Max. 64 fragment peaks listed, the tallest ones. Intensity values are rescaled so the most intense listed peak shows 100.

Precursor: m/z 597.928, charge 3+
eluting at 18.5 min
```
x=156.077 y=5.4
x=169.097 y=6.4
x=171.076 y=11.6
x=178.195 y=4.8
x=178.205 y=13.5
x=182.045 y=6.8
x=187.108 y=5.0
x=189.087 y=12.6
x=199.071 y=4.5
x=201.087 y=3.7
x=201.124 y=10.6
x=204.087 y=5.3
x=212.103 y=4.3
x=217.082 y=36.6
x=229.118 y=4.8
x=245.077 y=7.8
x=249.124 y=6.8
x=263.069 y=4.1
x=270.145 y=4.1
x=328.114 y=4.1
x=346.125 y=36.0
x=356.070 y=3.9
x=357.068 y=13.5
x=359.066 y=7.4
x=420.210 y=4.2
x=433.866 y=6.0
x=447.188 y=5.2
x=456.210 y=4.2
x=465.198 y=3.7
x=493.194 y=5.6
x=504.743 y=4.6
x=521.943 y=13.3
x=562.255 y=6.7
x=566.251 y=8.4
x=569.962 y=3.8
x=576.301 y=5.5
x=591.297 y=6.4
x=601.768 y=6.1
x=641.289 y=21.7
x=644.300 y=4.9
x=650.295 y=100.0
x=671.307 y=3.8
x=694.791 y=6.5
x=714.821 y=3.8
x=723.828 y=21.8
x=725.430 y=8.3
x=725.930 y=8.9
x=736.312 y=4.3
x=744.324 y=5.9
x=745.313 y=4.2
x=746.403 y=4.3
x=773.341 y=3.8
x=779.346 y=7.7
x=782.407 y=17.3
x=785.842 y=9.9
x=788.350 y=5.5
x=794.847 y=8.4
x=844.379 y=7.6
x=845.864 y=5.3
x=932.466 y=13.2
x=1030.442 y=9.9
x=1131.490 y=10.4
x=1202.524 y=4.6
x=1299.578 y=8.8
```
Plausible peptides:
1. TDEFPATGEAESHKDAS [very strong, 99%]
Modified residues: none
Share of listed intensity explained: 60%
Backbone bonds with an ion: 11 of 16
From protein: Uncharacterized protein (LOC112285801, A9SSU4)
Location: 132-148
Residues whose order the peaks leave open: G8-E9, S12-H13, K14-S17
Assignments:
650.295 y13++
217.082 b2+
346.125 b3+
723.828 y14++
641.289 y13-H2O++
189.087 a2+
1131.490 y11+
1030.442 y10+
1299.578 y13+
566.251 y11++
245.077 int DE
779.346 y15-H2O++
844.379 y8+
169.097 int PA
601.768 y12++
744.324 b7-H2O+
493.194 b4+
788.350 y15++
845.864 y16++
644.300 y6+
1202.524 y12+
199.071 b2-H2O+
420.210 y4+
456.210 int PATGE
270.145 int PAT
328.114 b3-H2O+
773.341 y7+
714.821 y14-H2O++
201.087 int EA
465.198 a4+

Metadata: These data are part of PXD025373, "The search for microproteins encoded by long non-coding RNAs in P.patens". The sample originates from Physcomitrium patens. Endogenous peptide extraction as described previously; LC-MS/MS on a Q Exactive HF. Recorded for this sample: material: gametophore; extract: endogenous peptides. Which protease was used? None; the peptides were measured undigested. MS2 spectra: HCD, acquired on Q Exactive HF.